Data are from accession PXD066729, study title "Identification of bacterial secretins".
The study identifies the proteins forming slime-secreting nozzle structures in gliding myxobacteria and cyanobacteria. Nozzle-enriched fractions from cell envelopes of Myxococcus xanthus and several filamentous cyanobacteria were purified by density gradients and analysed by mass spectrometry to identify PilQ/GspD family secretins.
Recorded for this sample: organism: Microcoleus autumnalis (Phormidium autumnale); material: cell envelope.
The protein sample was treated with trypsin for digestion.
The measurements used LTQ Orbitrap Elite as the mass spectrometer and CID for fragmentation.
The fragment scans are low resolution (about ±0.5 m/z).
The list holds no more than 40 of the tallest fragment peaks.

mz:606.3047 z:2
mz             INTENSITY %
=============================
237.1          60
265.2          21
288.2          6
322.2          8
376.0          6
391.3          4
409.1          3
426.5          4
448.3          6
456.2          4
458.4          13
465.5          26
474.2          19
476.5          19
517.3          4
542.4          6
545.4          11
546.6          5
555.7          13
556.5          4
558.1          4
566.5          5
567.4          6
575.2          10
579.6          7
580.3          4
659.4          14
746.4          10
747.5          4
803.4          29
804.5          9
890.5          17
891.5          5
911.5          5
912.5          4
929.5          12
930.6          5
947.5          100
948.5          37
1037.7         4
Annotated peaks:
y2 +LR: 288.2
y4 +GL: 458.4
y5 +S: 545.4
y6 +N: 659.4
y7 +S: 746.4
y8 +G: 803.4
y9 +S: 890.5
y10 +G: 947.5
y10++: 474.2
y11++ +Y: 555.7
b2 +TY: 265.2
b3 +G: 322.2
b4 +S: 409.1
y10-H2O: 929.5
y10-H2O++: 465.5
b4-H2O: 391.3
b5-H2O: 448.3
a2: 237.1
y5 isotope: 546.6
y7 isotope: 747.5
y8 isotope: 804.5
y9 isotope: 891.5
y10-H2O isotope: 930.6
y10 isotope: 948.5
Proposed peptide: TYGSGSNSGLLR
Probability correct: 99%
Modified residues: none | Theoretical neutral mass: 1210.5942 Da | Explained intensity: 82% | Stretches of unproven order: G9-L10, L11-R12